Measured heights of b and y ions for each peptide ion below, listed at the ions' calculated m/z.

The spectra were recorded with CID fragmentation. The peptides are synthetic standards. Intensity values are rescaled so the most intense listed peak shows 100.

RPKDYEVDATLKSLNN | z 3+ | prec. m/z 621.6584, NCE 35
(247.104, 6) <y2>
(249.145, 2) <b4 2+>
(254.161, 11) <b2>
(288.161, 1) <y5 2+>
(330.677, 4) <b5 2+>
(344.703, 1) <y6 2+>
(360.188, 2) <y3>
(382.256, 4) <b3>
(395.227, 14) <y7 2+>
(430.745, 31) <y8 2+>
(444.732, 46) <b7 2+>
(447.220, 6) <y4>
(488.259, 13) <y9 2+>
(497.283, 16) <b4>
(502.246, 42) <b8 2+>
(537.793, 35) <y10 2+>
(575.315, 35) <y5>
(588.288, 40) <b10 2+>
(602.314, 13) <y11 2+>
(644.830, 28) <b11 2+>
(660.346, 5) <b5>
(683.846, 7) <y12 2+>
(688.399, 32) <y6>
(708.878, 28) <b12 2+>
(741.360, 2) <y13 2+>
(752.394, 12) <b13 2+>
(789.389, 46) <b6>
(805.407, 9) <y14 2+>
(808.936, 60) <b14 2+>
(853.933, 4) <y15 2+>
(860.484, 25) <y8>
(865.957, 100) <b15 2+>
(888.457, 13) <b7>
(975.511, 27) <y9>
(1003.484, 5) <b8>
(1074.521, 6) <b9>
(1175.569, 1) <b10>
(1288.653, 1) <b11>

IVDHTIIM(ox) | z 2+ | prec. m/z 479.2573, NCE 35
(166.053, 43) <y1>
(213.160, 5) <b2>
(279.137, 49) <y2>
(392.221, 2) <y3>
(396.734, 2) <b7 2+>
(422.715, 2) <y7 2+>
(465.246, 3) <b4>
(493.269, 1) <y4>
(566.293, 4) <b5>
(630.328, 1) <y5>
(679.377, 47) <b6>
(745.355, 19) <y6>
(792.461, 100) <b7>
(844.423, 3) <y7>

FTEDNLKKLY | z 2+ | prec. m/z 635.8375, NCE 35
(182.081, 2) <y1>
(249.123, 12) <b2>
(295.165, 14) <y2>
(378.166, 2) <b3>
(389.745, 2) <y6 2+>
(423.260, 20) <y3>
(424.711, 3) <b7 2+>
(447.258, 4) <y7 2+>
(488.759, 8) <b8 2+>
(493.193, 12) <b4>
(511.779, 24) <y8 2+>
(545.301, 100) <b9 2+>
(551.355, 14) <y4>
(562.303, 29) <y9 2+>
(607.236, 5) <b5>
(664.439, 5) <y5>
(720.320, 9) <b6>
(778.482, 19) <y6>
(848.415, 6) <b7>
(893.509, 15) <y7>
(976.510, 29) <b8>
(1022.552, 18) <y8>
(1089.594, 6) <b9>
(1123.599, 2) <y9>

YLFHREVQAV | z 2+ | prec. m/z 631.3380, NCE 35
(277.155, 6) <b2>
(317.182, 2) <y3>
(359.195, 1) <b5 2+>
(419.730, 3) <y7 2+>
(423.716, 2) <b6 2+>
(424.223, 3) <b3>
(473.251, 5) <b7 2+>
(493.264, 27) <y8 2+>
(537.280, 95) <b8 2+>
(549.806, 5) <y9 2+>
(561.282, 5) <b4>
(572.799, 100) <b9 2+>
(701.394, 11) <y6>
(717.383, 3) <b5>
(838.453, 14) <y7>
(846.426, 5) <b6>
(945.494, 21) <b7>
(985.521, 15) <y8>
(1073.553, 3) <b8>

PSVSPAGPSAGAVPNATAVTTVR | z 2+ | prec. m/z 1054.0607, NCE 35
(371.193, 1) <b4>
(375.235, 1) <y3>
(476.283, 5) <y4>
(539.282, 2) <b6>
(575.351, 3) <y5>
(596.304, 3) <b7>
(646.388, 4) <y6>
(747.436, 5) <y7>
(756.412, 2) <y16 2+>
(780.389, 2) <b9>
(784.923, 2) <y17 2+>
(818.473, 2) <y8>
(851.426, 6) <b10>
(868.968, 39) <y19 2+>
(908.447, 1) <b11>
(912.484, 18) <y20 2+>
(932.516, 2) <y9>
(962.018, 6) <y21 2+>
(979.484, 6) <b12>
(1029.569, 100) <y10>
(1078.553, 22) <b13>
(1128.637, 18) <y11>
(1199.674, 7) <y12>
(1256.696, 34) <y13>
(1327.733, 8) <y14>
(1360.686, 2) <b16>
(1414.765, 2) <y15>
(1511.818, 24) <y16>
(1532.770, 1) <b18>
(1568.839, 15) <y17>
(1631.839, 3) <b19>
(1639.876, 3) <y18>
(1736.929, 10) <y19>
(1823.961, 1) <y20>
(1933.003, 2) <b22>

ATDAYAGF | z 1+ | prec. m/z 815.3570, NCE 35
(288.119, 4) <b3>
(359.156, 12) <b4>
(457.208, 17) <y4>
(522.219, 58) <b5>
(528.245, 5) <y5>
(593.257, 100) <b6>
(643.272, 5) <y6>
(650.278, 62) <b7>
(744.320, 3) <y7>

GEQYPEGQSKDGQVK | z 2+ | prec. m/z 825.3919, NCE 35
(315.130, 13) <b3>
(431.261, 19) <y4>
(473.751, 30) <y9 2+>
(478.193, 15) <b4>
(546.288, 8) <y5>
(575.246, 2) <b5>
(586.799, 32) <y11 2+>
(668.331, 28) <y12 2+>
(674.383, 2) <y6>
(704.289, 4) <b6>
(732.360, 17) <y13 2+>
(752.339, 8) <b14 2+>
(761.310, 36) <b7>
(796.881, 2) <y14 2+>
(889.369, 6) <b8>
(946.495, 21) <y9>
(1075.538, 6) <y10>
(1104.496, 2) <b10>
(1172.591, 100) <y11>
(1219.523, 19) <b11>
(1335.654, 8) <y12>
(1404.603, 4) <b13>
(1503.671, 4) <b14>